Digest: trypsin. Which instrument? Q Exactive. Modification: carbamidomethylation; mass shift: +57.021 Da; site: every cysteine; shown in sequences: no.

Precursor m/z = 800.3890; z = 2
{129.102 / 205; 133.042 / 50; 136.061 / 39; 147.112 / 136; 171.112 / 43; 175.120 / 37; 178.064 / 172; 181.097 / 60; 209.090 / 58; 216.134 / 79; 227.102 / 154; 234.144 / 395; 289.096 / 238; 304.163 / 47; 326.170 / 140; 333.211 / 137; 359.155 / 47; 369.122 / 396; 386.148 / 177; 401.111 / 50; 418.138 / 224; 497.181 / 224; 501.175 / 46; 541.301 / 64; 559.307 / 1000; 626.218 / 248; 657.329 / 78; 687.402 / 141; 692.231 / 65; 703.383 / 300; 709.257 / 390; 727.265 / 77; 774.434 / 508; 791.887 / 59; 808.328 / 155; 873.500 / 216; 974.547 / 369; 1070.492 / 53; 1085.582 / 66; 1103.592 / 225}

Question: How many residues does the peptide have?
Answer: 14 residues long.

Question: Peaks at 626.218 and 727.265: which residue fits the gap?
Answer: For a gap of 101.047, the match is threonine (T), with residue mass 101.048.

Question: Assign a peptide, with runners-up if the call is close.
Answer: (pyro)-QPCQETVSKPEVSK
Certainty: 99%
Not ruled out: n/a

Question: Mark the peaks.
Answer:
129.102	y1-18
133.042	imm C(cam)
147.112	y1
181.097	a2
209.090	b2
216.134	y2-18
227.102	internal PE
234.144	y2
289.096	internal CQ
326.170	internal PEV
333.211	y3
359.155	internal QET
369.122	b3
386.148	internal PCQ
418.138	internal CQE
497.181	b4
541.301	y5-18
559.307	y5
626.218	b5
687.402	y6
709.257	b6-18
727.265	b6
774.434	y7
808.328	b7-18
873.500	y8
974.547	y9
1085.582	y10-18
1103.592	y10